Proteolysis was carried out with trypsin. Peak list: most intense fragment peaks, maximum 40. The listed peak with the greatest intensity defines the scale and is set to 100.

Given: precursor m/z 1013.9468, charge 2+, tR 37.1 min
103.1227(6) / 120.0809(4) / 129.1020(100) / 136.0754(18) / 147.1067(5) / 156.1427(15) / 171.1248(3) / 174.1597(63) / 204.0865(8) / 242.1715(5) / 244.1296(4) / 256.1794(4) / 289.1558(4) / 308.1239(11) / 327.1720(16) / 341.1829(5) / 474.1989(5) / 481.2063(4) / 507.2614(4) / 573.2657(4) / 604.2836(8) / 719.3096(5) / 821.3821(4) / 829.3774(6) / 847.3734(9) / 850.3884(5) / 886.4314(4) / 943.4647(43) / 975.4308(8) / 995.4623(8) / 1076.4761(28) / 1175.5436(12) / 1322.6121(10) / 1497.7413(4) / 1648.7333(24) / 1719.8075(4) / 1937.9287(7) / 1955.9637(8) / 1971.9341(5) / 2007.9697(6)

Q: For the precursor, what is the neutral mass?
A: Evaluating 2 × (m/z − 1.00728) gives 2025.879 Da.

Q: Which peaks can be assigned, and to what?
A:
| m/z | ion |
|---|---|
| 604.2836 | y4 |
| 719.3096 | y5 +D |
| 847.3734 | y6 +Q |
| 975.4308 | y7 +Q |
| 1076.4761 | y8 +T |
| 1175.5436 | y9 +V |
| 1322.6121 | y10 +F |
| 1648.7333 | y13 +PND |
| 308.1239 | b3 +SGY |
| 474.1989 | internal PNDF |
| 573.2657 | internal PNDFV |
| 120.0809 | imm. F |
| 136.0754 | imm. Y |

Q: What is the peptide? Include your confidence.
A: SGYAPNDFVTQQDWENR [0.99]